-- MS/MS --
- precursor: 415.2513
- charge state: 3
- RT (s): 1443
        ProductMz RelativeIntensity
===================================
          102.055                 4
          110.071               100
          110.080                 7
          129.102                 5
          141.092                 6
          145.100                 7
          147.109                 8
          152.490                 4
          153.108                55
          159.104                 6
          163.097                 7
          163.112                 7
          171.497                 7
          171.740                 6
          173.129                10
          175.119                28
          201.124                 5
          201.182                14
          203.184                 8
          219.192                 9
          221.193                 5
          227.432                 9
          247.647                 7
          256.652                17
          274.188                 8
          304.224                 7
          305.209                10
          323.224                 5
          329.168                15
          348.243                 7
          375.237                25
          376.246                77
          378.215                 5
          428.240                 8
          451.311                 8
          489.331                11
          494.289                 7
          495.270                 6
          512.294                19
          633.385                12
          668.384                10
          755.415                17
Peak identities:
y1	175.119
y2	274.188
y3	375.237
y4	512.294
y4^2	256.652
y6	668.384
y7	755.415
y7^2	378.215
b1	376.246
b2	489.331
b4	633.385
y4-18	494.289
y4-17	495.270
y4-18^2	247.647
int. IS-28	173.129
int. IS	201.124
imm. H	110.071
Proposed peptides:
1. (itraq8)-AISGVHTVR (high)
Modified residues: an iTRAQ 8-plex tag on the N-terminus
Precursor error: -2.5 ppm
Explained intensity: 61%
Order not fixed by the main ion series: none

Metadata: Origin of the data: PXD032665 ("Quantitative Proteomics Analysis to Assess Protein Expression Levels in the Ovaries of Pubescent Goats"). The material is from Capra hircus. Ovarian proteins extracted, trypsin digested, iTRAQ labelled and pooled; Easy-nLC 1200 C18 nano-LC (60 min gradient) coupled to Orbitrap Exploris 480, nano-ESI positive, data-dependent acquisition with HCD. Conditions of this sample: strain: Anhui white goat; material: ovary; itraq mix: prepubertal and pubertal ovaries. Peptides were produced with trypsin as the protease.